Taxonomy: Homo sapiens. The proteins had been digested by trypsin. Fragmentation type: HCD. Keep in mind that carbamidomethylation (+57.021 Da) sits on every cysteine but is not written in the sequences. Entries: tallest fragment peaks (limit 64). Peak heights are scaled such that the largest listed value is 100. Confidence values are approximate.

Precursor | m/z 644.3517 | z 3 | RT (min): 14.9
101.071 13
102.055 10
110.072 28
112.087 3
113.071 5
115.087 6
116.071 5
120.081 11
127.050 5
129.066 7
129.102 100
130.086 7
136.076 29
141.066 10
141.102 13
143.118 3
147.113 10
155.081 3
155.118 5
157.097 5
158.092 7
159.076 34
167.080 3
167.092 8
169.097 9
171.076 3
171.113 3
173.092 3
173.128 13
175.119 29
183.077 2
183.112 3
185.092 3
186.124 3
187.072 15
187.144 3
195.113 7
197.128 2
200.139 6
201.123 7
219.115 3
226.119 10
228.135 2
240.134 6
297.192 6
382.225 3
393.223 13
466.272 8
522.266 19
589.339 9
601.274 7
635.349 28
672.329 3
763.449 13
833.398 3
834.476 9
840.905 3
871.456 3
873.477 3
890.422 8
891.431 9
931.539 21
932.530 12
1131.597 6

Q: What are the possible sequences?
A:
1. DASGNKVKAEPAKIEAFR: 0.99

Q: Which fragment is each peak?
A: y1 (175.12), y3 (393.22), y4 (522.27), y5 (635.35), y6 (763.45), y6(2+) (382.23), y7 (834.48), y8 (931.54), y8(2+) (466.27), y10 (1131.60), b2 (187.07), b7 (672.33), b9 (871.46), y1-NH3 (158.09), a2 (159.08), internal PAK (297.19), imm E (102.06), imm R-NH3 (112.09), imm F (120.08)

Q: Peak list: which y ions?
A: y1, y3, y4, y5, y6, y7, y8 and y10.